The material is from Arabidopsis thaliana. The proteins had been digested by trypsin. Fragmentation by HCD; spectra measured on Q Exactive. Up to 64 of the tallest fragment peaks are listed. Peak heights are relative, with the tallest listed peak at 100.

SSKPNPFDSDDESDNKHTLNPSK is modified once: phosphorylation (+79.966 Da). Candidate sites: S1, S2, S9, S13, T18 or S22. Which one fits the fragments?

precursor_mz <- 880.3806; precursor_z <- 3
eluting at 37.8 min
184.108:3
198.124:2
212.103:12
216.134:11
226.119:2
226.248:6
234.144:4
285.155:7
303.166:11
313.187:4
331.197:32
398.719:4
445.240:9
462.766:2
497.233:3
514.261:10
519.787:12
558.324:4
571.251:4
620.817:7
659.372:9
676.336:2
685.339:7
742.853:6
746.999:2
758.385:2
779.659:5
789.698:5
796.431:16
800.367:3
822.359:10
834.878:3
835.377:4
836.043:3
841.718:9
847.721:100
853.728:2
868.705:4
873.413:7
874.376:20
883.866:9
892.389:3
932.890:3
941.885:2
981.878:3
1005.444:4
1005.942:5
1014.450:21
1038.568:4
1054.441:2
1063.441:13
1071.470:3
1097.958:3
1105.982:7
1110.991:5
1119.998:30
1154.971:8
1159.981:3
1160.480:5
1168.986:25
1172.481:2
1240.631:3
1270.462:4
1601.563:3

The modification sits at S9, so the peptide is SSKPNPFDS(+79.97)DDESDNKHTLNPSK. What is seen for y11++ at 620.817, y12++ at 685.339 and y13++ at 742.853 fits S9 and does not fit S13. Judged by b3 at 303.166, y18++ at 1063.441 and y20++ at 1168.986, the fit is to S9 and not to S2. Modification at S9 explains b3 at 303.166, y18++ at 1063.441 and y20++ at 1168.986; modification at S1 does not.

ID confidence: 0.99
Assigned peaks:
ion	m/z
internal-PN-CO	184.108
internal-PN	212.103
y2-H2O	216.134
y2	234.144
b3-H2O	285.155
b3	303.166
y3-H2O	313.187
y3	331.197
y7++	398.719
y4	445.240
y8++	462.766
b5-NH3	497.233
b5	514.261
y9++	519.787
y5	558.324
internal-PNPFD	571.251
y11++	620.817
y6	659.372
y12-H2O++	676.336
y12++	685.339
y13++	742.853
b7	758.385
y20+++	779.659
y7	796.431
y14++	800.367
y21+++	822.359
y15-H3PO4++	834.878
y15-H3PO4++ iso1	835.377
precursor-H3PO4+++	847.721
b8	873.413
precursor-H2O+++	874.376
y15++	883.866
y16-H3PO4++	892.389
b17-H2O++	981.878
y18-H3PO4++	1014.450
y9	1038.568
y18-H2O++	1054.441
y18++	1063.441
y19-H3PO4++	1071.470
b19++	1097.958
b20-H3PO4++	1105.982
y20-H3PO4++	1119.998
b20++	1154.971
y20-H2O++	1159.981
y20-NH3++	1160.480
y20++	1168.986
b11-H3PO4	1172.481
y11	1240.631
b11	1270.462
b14	1601.563